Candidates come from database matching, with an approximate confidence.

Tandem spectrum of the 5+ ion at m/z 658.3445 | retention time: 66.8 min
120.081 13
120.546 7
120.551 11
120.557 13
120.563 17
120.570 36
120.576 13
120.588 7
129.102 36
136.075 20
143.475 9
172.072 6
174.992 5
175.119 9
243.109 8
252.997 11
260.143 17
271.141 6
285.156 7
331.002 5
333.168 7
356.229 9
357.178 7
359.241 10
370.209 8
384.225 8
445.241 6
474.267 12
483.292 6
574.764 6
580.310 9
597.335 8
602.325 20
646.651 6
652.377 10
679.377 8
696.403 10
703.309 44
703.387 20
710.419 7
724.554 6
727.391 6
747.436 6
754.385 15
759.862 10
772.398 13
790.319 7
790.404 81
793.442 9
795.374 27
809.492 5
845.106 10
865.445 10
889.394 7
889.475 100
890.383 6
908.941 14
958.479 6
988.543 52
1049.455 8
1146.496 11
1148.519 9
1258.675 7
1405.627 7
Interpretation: MKPGC(cam)EQFAVAADIALGGVLGNVVVSTQDIAR selected as M+1
Match probability: 0.99
Calculated monoisotopic mass: 3285.6850 Da
Backbone bonds with an ion: 16 of 31
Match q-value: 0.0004
Protein match: Mitotic chromosome and X-chromosome-associated protein mix-1 (mix-1, Q09591)
Protein positions: 537-568
Taxon: Caenorhabditis elegans
Measured neutral mass: 3286.686 Da (M+1 peak)
Order not shown by the fragments: M1-K2, P3-A9, A11-D13, L16-G18, G21-V23, S26-T27, I30-A31
Peak labels: y8 889.475; y7 790.404; y9 988.543; b13^2 703.309; b15^2 795.374; y5 602.325; b2 260.143; b18^2 908.941; imm F 120.081; y7-18 772.398; y4 474.267; y3 359.241; b14^2 759.862; b10 1148.519; y1 175.119; int. GNVV 370.209; b9 1049.455; int. VLGN 384.225; int. QDI 357.178; int. LGN 285.156; b13 1405.627; y12 1258.675; b10^2 574.764; b19^2 958.479; y8^2 445.241; int. GNV 271.141; int. GN 172.072

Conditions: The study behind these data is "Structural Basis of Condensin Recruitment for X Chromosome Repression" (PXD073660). The analysed material came from Caenorhabditis elegans. The protease here was trypsin. Data acquired on Orbitrap Ascend.